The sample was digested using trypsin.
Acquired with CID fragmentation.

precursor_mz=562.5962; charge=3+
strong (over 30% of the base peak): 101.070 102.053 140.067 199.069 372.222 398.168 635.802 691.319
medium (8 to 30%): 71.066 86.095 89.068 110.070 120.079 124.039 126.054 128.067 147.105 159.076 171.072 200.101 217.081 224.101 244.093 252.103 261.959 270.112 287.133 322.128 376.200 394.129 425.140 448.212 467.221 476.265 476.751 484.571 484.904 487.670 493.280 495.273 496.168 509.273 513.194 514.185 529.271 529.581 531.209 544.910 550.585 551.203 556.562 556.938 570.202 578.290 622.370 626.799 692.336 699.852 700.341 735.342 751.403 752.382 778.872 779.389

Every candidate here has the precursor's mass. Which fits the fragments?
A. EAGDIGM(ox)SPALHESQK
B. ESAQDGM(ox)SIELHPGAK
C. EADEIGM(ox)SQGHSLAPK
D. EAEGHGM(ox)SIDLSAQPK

Option B.

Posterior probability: 99%
Fragment annotation: 635.802 is y12^2, 372.222 is y4, 691.319 is y13-NH3^2, 398.168 is b4-H2O, 101.070 is Q immonium, 199.069 is b2-H2O, 102.053 is a1, 200.101 is AQ internal, 509.273 is y5, 578.290 is y11^2, 531.209 is b5, 735.342 is y14^2, 476.265 is y9^2, 86.095 is L/I immonium, 110.070 is H immonium, 622.370 is y6, 376.200 is y7^2, 751.403 is y7, 513.194 is b5-H2O, 217.081 is b2, 778.872 is y15^2, 159.076 is SA internal, 270.112 is b3-H2O, 626.799 is y12-H2O^2, 570.202 is b6-H2O, 287.133 is SAQ internal, 244.093 is QD internal, 514.185 is b5-NH3